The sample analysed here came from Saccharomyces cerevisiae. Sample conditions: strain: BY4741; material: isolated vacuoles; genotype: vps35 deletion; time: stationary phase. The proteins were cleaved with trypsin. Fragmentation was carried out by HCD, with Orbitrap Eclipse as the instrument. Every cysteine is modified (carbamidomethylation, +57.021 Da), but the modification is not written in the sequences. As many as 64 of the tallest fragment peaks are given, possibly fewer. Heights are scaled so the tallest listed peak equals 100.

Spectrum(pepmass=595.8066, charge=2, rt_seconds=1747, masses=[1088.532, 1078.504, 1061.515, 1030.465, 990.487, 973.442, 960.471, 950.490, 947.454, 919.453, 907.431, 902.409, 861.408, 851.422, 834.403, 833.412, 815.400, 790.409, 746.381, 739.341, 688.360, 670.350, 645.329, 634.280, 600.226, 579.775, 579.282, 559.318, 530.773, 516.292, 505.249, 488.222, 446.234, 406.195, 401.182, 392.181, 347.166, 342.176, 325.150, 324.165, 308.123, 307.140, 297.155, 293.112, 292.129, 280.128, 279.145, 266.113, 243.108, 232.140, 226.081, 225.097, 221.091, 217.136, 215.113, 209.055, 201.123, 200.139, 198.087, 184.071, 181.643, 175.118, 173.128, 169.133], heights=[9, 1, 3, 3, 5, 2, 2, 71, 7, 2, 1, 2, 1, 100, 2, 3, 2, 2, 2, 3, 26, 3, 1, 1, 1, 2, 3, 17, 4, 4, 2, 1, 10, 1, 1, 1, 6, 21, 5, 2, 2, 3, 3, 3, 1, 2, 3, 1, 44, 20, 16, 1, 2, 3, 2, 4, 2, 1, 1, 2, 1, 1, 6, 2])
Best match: SLAECQELLK
Probability: 90%
Precursor mass error: -2.2 ppm | Explained intensity: 4% | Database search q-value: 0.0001 | Taxon: Saccharomyces cerevisiae | Measured neutral mass: 1189.599 Da | Residues whose order the peaks leave open: S1-L2, C5-K10
Identified fragments:
mz,ion
173.13,a2
201.12,b2
790.41,y6
919.45,y7
990.49,y8
Looks chimeric with: LMNSTEPFPR (2+), giving y1 175.12, y4 516.29, y6 746.38, y7 833.41, y8 947.45, y9 1078.50